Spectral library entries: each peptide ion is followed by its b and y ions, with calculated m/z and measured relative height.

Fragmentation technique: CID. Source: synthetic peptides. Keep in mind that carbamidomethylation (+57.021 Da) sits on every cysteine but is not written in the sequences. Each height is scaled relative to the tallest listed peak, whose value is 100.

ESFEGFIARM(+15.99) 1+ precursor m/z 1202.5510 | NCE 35
493.1929;1 = b4
550.2144;7 = b5
697.2828;6 = b6
710.3654;72 = y6
810.3668;7 = b7
839.4080;3 = y7
881.4039;6 = b8
986.4764;7 = y8
1037.5051;100 = b9
1073.5084;68 = y9

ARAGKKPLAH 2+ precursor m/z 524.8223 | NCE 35
156.0768;20 = y1
227.1139;14 = y2
228.1455;9 = b2
299.1826;2 = b3
340.1979;3 = y3
355.2270;1 = b7^2
375.7347;3 = y7^2
411.2532;5 = y8^2
411.7690;12 = b8^2
437.2507;46 = y4
447.2876;60 = b9^2
484.2990;19 = b5
489.3038;100 = y9^2
565.3456;8 = y5
612.3940;62 = b6
693.4406;1 = y6
709.4468;8 = b7
750.4621;1 = y7
821.4992;15 = y8
822.5308;47 = b8
893.5679;96 = b9

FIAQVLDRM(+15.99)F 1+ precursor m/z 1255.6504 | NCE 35
460.2554;8 = b4
469.2228;76 = y3
559.3239;7 = b5
584.2497;2 = y4
672.4079;8 = b6
697.3338;2 = y5
787.4349;8 = b7
796.4022;1 = y6
924.4608;6 = y7
943.5359;100 = b8
995.4979;4 = y8
1090.5714;43 = b9
1108.5819;53 = y9

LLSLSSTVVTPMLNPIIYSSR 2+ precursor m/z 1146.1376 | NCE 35
512.2463;6 = y4
625.3304;3 = y5
738.4145;1 = y6
801.4716;5 = b8
835.4672;14 = y7
900.5400;6 = b9
949.5101;13 = y8
1001.5878;10 = b10
1033.0536;1 = y19^2
1062.5942;4 = y9
1193.6348;2 = y10
1290.6875;100 = y11
1342.7650;2 = b13
1391.7351;66 = y12
1456.8080;4 = b14
1490.8036;50 = y13
1589.8719;8 = y14
1690.9197;3 = y15
1777.9517;2 = y16
1780.0289;3 = b17
1864.9838;1 = y17

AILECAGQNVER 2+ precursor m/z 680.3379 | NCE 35
298.2125;10 = b3
304.1616;26 = y2
403.2299;18 = y3
427.2551;14 = b4
467.2140;11 = y8^2
517.2729;43 = y4
531.7353;11 = y9^2
587.2858;16 = b5
588.2773;100 = y10^2
644.8193;2 = y11^2
645.3315;21 = y5
658.3229;36 = b6
702.3529;75 = y6
715.3444;9 = b7
773.3900;41 = y7
843.4029;21 = b8
933.4207;59 = y8
957.4459;8 = b9
1056.5143;24 = b10
1062.4633;29 = y9
1175.5474;11 = y10
1185.5569;11 = b11

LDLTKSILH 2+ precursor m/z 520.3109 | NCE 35
156.0768;36 = y1
229.1183;14 = b2
269.1608;10 = y2
299.1896;3 = y5^2
329.6921;5 = b6^2
342.2024;6 = b3
349.7134;3 = y6^2
382.2449;5 = y3
406.2554;100 = y7^2
443.2500;13 = b4
463.7689;54 = y8^2
469.2769;33 = y4
571.3450;5 = b5
597.3719;32 = y5
658.3770;5 = b6
698.4196;46 = y6
771.4611;10 = b7
811.5036;24 = y7
884.5452;70 = b8
926.5306;5 = y8

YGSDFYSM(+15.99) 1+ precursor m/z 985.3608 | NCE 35
308.1241;2 = b3
416.1486;39 = y3
423.1510;29 = b4
563.2170;23 = y4
570.2195;37 = b5
678.2440;5 = y5
733.2828;100 = b6
765.2760;11 = y6
820.3148;50 = b7
822.2974;4 = y7

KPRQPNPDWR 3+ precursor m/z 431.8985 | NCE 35
287.1426;7 = y4^2
344.1641;2 = y5^2
361.1983;91 = y2
392.6905;2 = y6^2
409.7352;1 = b7^2
467.2487;53 = b8^2
476.2252;1 = y3
510.3147;1 = b4
534.7703;3 = y8^2
573.2780;15 = y4
583.2967;100 = y9^2
721.4104;1 = b6

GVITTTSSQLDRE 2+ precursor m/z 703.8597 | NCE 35
270.1812;10 = b3
304.1616;31 = y2
371.2289;22 = b4
419.1885;58 = y3
468.2251;3 = y8^2
472.2766;12 = b5
518.7489;5 = y9^2
532.2725;57 = y4
569.2728;16 = y10^2
573.3243;36 = b6
625.8148;39 = y11^2
630.3331;87 = b12^2
660.3311;57 = y5
675.3490;6 = y12^2
747.3632;90 = y6
834.3952;100 = y7
875.4469;47 = b9
935.4429;95 = y8
988.5309;37 = b10
1036.4906;59 = y9
1103.5579;37 = b11
1137.5382;61 = y10
1250.6223;6 = y11
1259.6591;9 = b12

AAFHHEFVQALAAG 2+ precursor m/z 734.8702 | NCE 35
402.2347;2 = y5
530.2933;4 = y6
534.2565;17 = b9^2
564.2678;1 = b5
569.7751;4 = b10^2
626.3171;100 = b11^2
629.3617;2 = y7
661.8356;70 = b12^2
663.8331;6 = y12^2
693.3104;3 = b6
699.3517;13 = y13^2
840.3787;4 = b7
939.4471;10 = b8
1067.5057;7 = b9
1251.6270;2 = b11

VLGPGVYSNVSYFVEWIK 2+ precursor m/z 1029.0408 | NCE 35
424.2554;2 = b5
446.2762;4 = y3
523.3239;7 = b6
575.3188;6 = y4
674.3872;4 = y5
686.3872;6 = b7
773.4192;1 = b8
821.4556;14 = y6
887.4622;2 = b9
894.4538;51 = y15^2
922.9645;100 = y16^2
979.5065;7 = y17^2
984.5189;15 = y7
986.5306;7 = b10
1071.5509;18 = y8
1073.5626;3 = b11
1170.6194;7 = y9
1236.6259;5 = b12
1284.6624;7 = y10
1371.6943;20 = y11
1383.6943;2 = b13
1482.7627;5 = b14
1534.7577;32 = y12
1611.8053;4 = b15
1633.8260;2 = y13
1797.8846;2 = b16
1844.9218;1 = y16
1910.9688;2 = b17

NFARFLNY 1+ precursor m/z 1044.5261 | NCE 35
333.1557;10 = b3
409.2082;3 = y3
489.2568;46 = b4
556.2766;3 = y4
636.3253;15 = b5
712.3777;12 = y5
749.4093;29 = b6
783.4148;16 = y6
863.4523;100 = b7
930.4832;12 = y7